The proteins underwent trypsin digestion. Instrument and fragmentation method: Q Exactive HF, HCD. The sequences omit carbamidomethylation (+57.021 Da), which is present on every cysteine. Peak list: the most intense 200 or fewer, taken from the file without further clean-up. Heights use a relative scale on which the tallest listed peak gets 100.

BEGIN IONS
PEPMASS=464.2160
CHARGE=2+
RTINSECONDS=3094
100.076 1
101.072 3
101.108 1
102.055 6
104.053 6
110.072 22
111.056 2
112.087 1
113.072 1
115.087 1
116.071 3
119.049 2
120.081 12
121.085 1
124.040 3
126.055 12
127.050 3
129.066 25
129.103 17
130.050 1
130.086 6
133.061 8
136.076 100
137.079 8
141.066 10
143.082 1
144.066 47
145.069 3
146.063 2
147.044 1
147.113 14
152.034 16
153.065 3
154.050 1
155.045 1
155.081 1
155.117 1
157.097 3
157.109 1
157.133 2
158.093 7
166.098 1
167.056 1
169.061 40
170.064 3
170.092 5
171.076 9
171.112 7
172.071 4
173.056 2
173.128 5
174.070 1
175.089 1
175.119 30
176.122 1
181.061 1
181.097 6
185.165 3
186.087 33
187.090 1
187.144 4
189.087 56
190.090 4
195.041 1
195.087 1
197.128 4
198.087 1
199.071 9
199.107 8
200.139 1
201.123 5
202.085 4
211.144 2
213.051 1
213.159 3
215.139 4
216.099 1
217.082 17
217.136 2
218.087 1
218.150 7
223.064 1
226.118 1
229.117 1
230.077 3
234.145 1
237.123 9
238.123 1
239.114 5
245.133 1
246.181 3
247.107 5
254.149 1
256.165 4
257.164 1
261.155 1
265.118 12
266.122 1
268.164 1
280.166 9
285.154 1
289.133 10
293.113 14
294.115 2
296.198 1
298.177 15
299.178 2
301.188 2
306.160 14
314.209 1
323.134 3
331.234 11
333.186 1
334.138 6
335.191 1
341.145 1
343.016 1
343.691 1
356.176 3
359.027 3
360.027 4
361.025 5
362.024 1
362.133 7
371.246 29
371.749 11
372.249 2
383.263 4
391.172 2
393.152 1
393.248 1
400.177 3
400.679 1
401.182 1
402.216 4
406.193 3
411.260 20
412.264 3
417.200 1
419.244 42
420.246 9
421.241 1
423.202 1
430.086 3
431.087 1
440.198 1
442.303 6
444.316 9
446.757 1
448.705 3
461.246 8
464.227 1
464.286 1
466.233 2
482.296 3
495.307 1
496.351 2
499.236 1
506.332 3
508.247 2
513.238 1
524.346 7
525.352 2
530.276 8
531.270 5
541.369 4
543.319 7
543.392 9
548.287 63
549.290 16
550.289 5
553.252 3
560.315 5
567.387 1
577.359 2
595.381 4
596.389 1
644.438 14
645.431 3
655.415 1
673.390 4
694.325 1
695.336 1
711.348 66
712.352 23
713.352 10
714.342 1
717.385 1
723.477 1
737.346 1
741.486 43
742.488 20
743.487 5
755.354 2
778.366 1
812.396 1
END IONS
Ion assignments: 102.055 (E immonium), 104.053 (M immonium), 112.087 (R-NH3 immonium), 136.076 (Y immonium), 137.079 (Y immonium isotope), 157.109 (y1-H2O), 158.093 (y1-NH3), 175.119 (y1), 176.122 (y1 isotope), 189.087 (a2), 190.090 (a2 isotope), 199.071 (b2-H2O), 217.082 (b2), 218.087 (b2 isotope), 289.133 (y2-NH3), 306.160 (y2), 356.176 (y5++), 362.133 (b3-H2O), 402.216 (y3-NH3), 419.244 (y3), 420.246 (y3 isotope), 530.276 (y4-H2O), 548.287 (y4), 549.290 (y4 isotope), 550.289 (y4 2nd isotope), 694.325 (y5-NH3), 711.348 (y5), 712.352 (y5 isotope), 713.352 (y5 2nd isotope), 812.396 (y6)
Match: DTYEIMR
Confidence in the match: highly likely
Also possible: none found
Formula: C39H62N10O14S
Share of listed intensity explained: 39%
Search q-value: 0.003
Order not fixed by the main ion series: none